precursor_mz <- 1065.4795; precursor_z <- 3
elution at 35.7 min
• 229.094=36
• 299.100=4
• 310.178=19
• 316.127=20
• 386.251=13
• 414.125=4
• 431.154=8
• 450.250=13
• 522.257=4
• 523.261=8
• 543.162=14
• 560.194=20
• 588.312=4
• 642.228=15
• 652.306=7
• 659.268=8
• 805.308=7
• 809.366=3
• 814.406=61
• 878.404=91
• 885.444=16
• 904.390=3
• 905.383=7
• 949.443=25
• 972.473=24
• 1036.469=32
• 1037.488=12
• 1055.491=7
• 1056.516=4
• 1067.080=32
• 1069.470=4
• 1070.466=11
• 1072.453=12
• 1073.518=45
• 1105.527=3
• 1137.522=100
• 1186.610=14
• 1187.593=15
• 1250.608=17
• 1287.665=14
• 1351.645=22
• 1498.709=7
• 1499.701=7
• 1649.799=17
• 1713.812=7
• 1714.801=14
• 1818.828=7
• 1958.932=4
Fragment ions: 450.25 is y3 +M(ox)KR; 652.31 is y5 +SD; 878.40 is y7 +PE; 949.44 is y8 +A; 1036.47 is y9 +S; 1137.52 is y10 +T; 1250.61 is y11 +I; 1351.65 is y12 +T; 1498.71 is y13 +F; 1713.81 is y16 +GGT; 1958.93 is y19 +SSA; 229.09 is b2 +NN; 316.13 is b3 +S; 431.15 is b4 +D; 560.19 is b5 +E; 659.27 is b6 +V; 386.25 is y3-CH4SO; 588.31 is y5-CH4SO; 814.41 is y7-CH4SO; 885.44 is y8-CH4SO; 972.47 is y9-CH4SO; 1073.52 is y10-CH4SO; 1186.61 is y11-CH4SO; 299.10 is b3-NH3; 414.13 is b4-NH3; 543.16 is b5-NH3; 642.23 is b6-NH3; 805.31 is b7-NH3; 1499.70 is y13 13C; 1714.80 is y16 13C
Putative IDs:
1. NNSDEVYVWESSAGGTFTITSAPESDM(ox)KR | 99%
Mods: oxidation on M27; Formula: C135H204N36O52S; Share of listed intensity explained: 78%; Neutral mass: 3193.417 Da; Order taken from the database: Y7-E10, S11-A13, G14-T16, P23-E24, S25-D26, M27-R29

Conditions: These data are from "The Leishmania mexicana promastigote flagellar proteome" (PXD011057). Species of origin: Leishmania mexicana MHOM/GT/2001/U1103. Proteolytic enzyme: trypsin. The mass spectrometer used for acquisition was Q Exactive.